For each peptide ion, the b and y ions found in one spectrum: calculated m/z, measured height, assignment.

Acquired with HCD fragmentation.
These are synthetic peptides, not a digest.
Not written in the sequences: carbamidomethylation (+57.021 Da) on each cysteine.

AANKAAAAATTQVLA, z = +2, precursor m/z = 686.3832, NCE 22
143.081 1 b2+
203.139 12 y2+
302.207 5 y3+
421.230 2 b10++
456.257 3 b5+
471.754 3 b11++
527.294 12 b6+
531.314 2 y5+
535.783 43 b12++
585.317 100 b13++
598.331 11 b7+
632.361 3 y6+
641.859 29 b14++
669.368 13 b8+
703.398 5 y7+
740.405 13 b9+
774.436 3 y8+
841.453 6 b10+
942.500 4 b11+
1070.559 11 b12+
1169.627 12 b13+

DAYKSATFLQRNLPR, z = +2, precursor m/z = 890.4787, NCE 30
175.119 5 y1+
187.071 1 b2+
272.172 10 y2+
350.135 2 b3+
385.256 4 y3+
478.230 1 b4+
499.299 4 y4+
522.309 1 y8++
565.262 3 b5+
572.833 1 y9++
608.352 3 y10++
636.299 2 b6+
651.867 3 y11++
655.400 1 y5+
698.354 2 b12++
715.915 6 y12++
737.346 1 b7+
754.896 4 b13++
783.458 1 y6+
797.447 5 y13++
803.423 2 b14++
832.965 100 y14++
896.542 1 y7+
997.499 1 b9+
1043.611 1 y8+
1144.659 1 y9+
1215.696 1 y10+
1281.659 2 b11+
1302.728 3 y11+
1395.702 1 b12+
1430.823 1 y12+
1508.786 4 b13+
1605.838 1 b14+

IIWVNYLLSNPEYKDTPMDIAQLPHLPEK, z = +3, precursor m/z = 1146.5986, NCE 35
147.113 11 y1+
227.175 49 b2+
276.155 5 y2+
373.208 80 y3+
413.255 56 b3+
486.292 28 y4+
512.323 14 b4+
623.351 7 y5+
626.366 7 b5+
720.404 100 y6+
744.898 4 y13++
789.429 22 b6+
833.488 16 y7+
902.513 6 b7+
961.547 10 y8+
1032.584 23 y9+
1111.562 11 y19++
1145.668 14 y10+
1212.099 5 y21++
1260.695 10 y11+
1268.641 6 y22++
1488.788 23 y13+
1589.836 8 y14+
1704.863 9 y15+

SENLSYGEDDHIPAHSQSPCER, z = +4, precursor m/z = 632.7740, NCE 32
175.119 18 y1+
217.082 100 b2+
281.126 5 y4++
331.125 62 b3+
432.187 5 y7++
444.209 8 b4+
500.717 25 y8++
511.900 5 y13+++
550.243 8 y14+++
561.245 25 y4+
584.762 87 y10++
612.264 76 y16+++
641.304 24 y11++
648.277 31 y5+
666.618 60 y17+++
695.629 98 y18+++
709.833 18 y12++
733.324 14 y19+++
767.347 22 y13++
771.338 8 y20+++
776.336 30 y6+
824.860 21 y14++
863.368 63 y7+
889.382 18 y15++
917.892 70 y16++
999.424 37 y17++
1000.427 26 y8+
1042.940 49 y18++
1168.516 93 y10+

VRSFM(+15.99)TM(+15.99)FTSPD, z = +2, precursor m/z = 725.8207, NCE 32
134.045 1 y1+
231.098 100 y2+
256.177 2 b2+
318.130 17 y3+
369.684 1 b6++
443.202 4 b7++
490.277 1 b4+
567.260 3 b9++
610.776 1 b10++
637.313 4 b5+
738.360 4 b6+
885.396 9 b7+
1032.464 5 b8+
1133.512 6 b9+
1220.544 17 b10+

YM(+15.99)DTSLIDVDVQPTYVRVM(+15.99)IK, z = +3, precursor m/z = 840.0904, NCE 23
147.113 2 y1+
311.106 21 b2+
426.133 10 b3+
527.181 7 b4+
561.821 9 y9++
675.384 5 y11++
727.297 8 b6+
732.898 7 y12++
782.432 15 y13++
839.945 100 y14++
896.487 29 y15++
953.029 19 y16++
996.545 21 y17++
1047.069 11 y18++
1104.583 38 y19++
1122.634 12 y9+
1250.693 5 y10+

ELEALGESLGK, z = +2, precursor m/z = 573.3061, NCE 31
147.113 6 y1+
204.134 13 y2+
243.134 23 b2+
317.218 6 y3+
352.203 3 y7++
372.177 9 b3+
387.721 1 y8++
404.250 14 y4+
443.214 7 b4+
508.785 1 y10++
533.293 6 y5+
556.298 2 b5+
590.314 100 y6+
703.398 41 y7+
774.436 40 y8+
903.478 41 y9+

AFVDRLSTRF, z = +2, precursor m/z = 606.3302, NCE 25
166.086 8 y1+
219.113 11 b2+
318.181 4 b3+
390.230 100 y6++
423.235 5 y3+
497.277 4 y8++
510.267 9 y4+
523.791 41 b9++
589.309 11 b5+
623.351 11 y5+
702.393 4 b6+

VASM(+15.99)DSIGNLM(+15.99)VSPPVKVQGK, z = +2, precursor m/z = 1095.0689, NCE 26
204.134 7 y2+
332.193 22 y3+
431.261 14 y4+
520.207 10 b5+
559.356 18 y5+
720.323 9 b7+
755.477 8 y7+
835.469 25 y16++
852.530 100 y8+
892.982 8 y17++
939.562 39 y9+
966.500 7 y18++
1004.472 23 b10+
1010.016 48 y19++
1038.631 15 y10+
1045.535 15 y20++
1151.507 8 b11+
1185.666 18 y11+
1250.576 13 b12+
1298.750 18 y12+
1337.608 25 b13+
1469.814 43 y14+
1582.899 13 y15+
1669.931 7 y16+

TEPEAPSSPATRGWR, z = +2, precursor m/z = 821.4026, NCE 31
175.119 7 y1+
231.098 5 b2+
418.220 3 y3+
422.233 1 y7++
457.193 1 b4+
528.230 5 b5+
557.791 13 y10++
593.310 36 y11++
706.357 100 y13++
734.347 1 b14++
770.879 2 y14++
843.458 3 y7+
1017.522 1 y9+
1114.575 8 y10+
1467.686 2 b14+

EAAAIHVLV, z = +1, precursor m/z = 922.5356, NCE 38
201.087 20 b2+
272.124 72 b3+
343.161 100 b4+
456.245 29 b5+
467.298 9 y4+
593.304 76 b6+
692.373 14 b7+

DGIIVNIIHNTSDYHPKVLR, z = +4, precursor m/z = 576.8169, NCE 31
173.056 8 b2+
175.119 9 y1+
286.140 57 b3+
288.203 2 y2+
306.713 11 y5++
375.243 8 y6++
387.271 4 y3+
399.224 8 b4+
456.774 46 y7++
489.588 19 y12+++
498.292 1 b5+
514.288 2 y8++
515.366 4 y4+
527.283 14 y13+++
557.804 5 y9++
564.978 9 y14+++
602.992 47 y15+++
608.328 8 y10++
612.419 84 y5+
636.015 89 y16+++
639.999 6 b17+++
665.349 35 y11++
673.709 100 y17+++
711.404 4 y18+++
733.879 82 y12++
749.478 7 y6+
790.421 41 y13++
846.963 9 y14++
895.447 7 b16++
903.984 21 y15++
912.541 5 y7+
953.518 4 y16++
959.495 3 b17++
1027.568 2 y8+
1114.600 3 y9+
1215.648 4 y10+
1329.691 5 y11+
1466.750 1 y12+

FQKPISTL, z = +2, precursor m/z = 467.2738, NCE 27
132.102 49 y1+
233.150 48 y2+
276.134 54 b2+
320.182 4 y3+
393.740 3 y7++
401.727 4 b7++
404.229 7 b3+
501.282 4 b4+
530.318 22 y5+
614.366 21 b5+
658.413 100 y6+
701.398 20 b6+
786.472 19 y7+
802.446 22 b7+